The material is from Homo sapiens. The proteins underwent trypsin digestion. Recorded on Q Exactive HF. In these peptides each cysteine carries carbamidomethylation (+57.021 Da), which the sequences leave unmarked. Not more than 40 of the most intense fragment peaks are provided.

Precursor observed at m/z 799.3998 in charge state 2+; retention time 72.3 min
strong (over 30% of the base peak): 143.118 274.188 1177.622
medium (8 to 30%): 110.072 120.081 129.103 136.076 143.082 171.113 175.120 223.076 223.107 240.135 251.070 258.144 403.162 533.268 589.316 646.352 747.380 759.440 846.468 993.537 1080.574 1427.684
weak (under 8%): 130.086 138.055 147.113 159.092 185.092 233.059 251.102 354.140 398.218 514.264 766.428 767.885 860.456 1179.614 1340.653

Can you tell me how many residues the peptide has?
The peptide is 15 residues long.

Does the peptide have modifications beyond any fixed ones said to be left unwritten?
Yes, record dioxidation on M4.

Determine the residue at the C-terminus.
Arginine, i.e. R.

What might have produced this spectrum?
AVSM(diox)PSFSILGSDVR (0.90)

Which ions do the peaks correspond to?
120.08 = imm(F), 143.12 = a2, 171.11 = b2, 175.12 = y1, 185.09 = internal PS, 223.08 = internal SM(diox)-28, 233.06 = internal SM(diox)-18, 240.14 = b3-18, 251.07 = internal SM(diox), 258.14 = b3, 274.19 = y2, 403.16 = b4-18, 533.27 = y5, 589.32 = y11(2+), 646.35 = y6, 759.44 = y7, 846.47 = y8, 993.54 = y9, 1080.57 = y10, 1177.62 = y11, 1340.65 = y12, 1427.68 = y13

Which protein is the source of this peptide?
Apolipoprotein B-100 (APOB, P04114), residues 3277 to 3291.